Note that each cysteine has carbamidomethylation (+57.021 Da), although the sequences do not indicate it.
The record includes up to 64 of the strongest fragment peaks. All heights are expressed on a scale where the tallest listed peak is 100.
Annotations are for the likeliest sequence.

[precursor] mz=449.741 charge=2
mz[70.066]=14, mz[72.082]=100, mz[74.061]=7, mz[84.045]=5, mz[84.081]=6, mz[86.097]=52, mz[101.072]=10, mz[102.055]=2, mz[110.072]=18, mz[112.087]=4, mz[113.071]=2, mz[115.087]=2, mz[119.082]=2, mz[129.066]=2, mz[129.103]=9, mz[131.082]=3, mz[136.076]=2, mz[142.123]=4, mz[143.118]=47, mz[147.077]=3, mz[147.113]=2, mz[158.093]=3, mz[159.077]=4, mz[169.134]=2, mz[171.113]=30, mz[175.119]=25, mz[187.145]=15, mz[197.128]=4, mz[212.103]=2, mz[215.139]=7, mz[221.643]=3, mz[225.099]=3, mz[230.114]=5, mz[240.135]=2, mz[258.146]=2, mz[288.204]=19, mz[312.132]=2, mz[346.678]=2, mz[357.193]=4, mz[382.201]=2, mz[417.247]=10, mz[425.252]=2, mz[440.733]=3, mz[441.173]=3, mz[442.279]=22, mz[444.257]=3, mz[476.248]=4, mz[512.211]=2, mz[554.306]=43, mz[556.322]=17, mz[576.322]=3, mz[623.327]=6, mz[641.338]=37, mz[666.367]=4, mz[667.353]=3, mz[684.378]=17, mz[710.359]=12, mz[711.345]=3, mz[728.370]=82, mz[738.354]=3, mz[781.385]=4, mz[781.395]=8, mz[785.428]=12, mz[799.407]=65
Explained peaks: y1 +R = 175.119, y2 +L = 288.204, y3 +E = 417.247, y4 +H = 554.306, y5 +S = 641.338, y6 +S = 728.370, y7 +A = 799.407, b2 +VA = 171.113, b3 +S = 258.146, y1-NH3 = 158.093, y5-H2O = 623.327, y6-H2O = 710.359, y6-NH3 = 711.345, y7-H2O = 781.395, b3-H2O = 240.135, a2 = 143.118, prec-H2O^2 = 440.733, int(AS-CO) = 131.082, int(AS) = 159.077, int(SH) = 225.099, int(SSH) = 312.132, int(SSHE) = 441.173, imm V = 72.082, imm E-H2O = 84.045, imm L/I = 86.097, imm E = 102.055, imm H = 110.072, imm R-NH3 = 112.087
ID: VASSHELR
Confidence: very strong, 99%
PTMs: none; Molecular formula: C37H63N13O13; Backbone bonds with an ion: 7 of 7; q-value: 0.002; Precursor neutral mass: 897.467 Da

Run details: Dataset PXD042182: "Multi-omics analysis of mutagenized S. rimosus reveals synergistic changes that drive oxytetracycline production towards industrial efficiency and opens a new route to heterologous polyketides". Sample species: Streptomyces rimosus subsp. rimosus. Recorded for this sample: material: cells. Digestion protease: trypsin. Data were collected on Q Exactive HF. Fragment peaks have been charge-reduced to 1+ wherever their charge could be determined.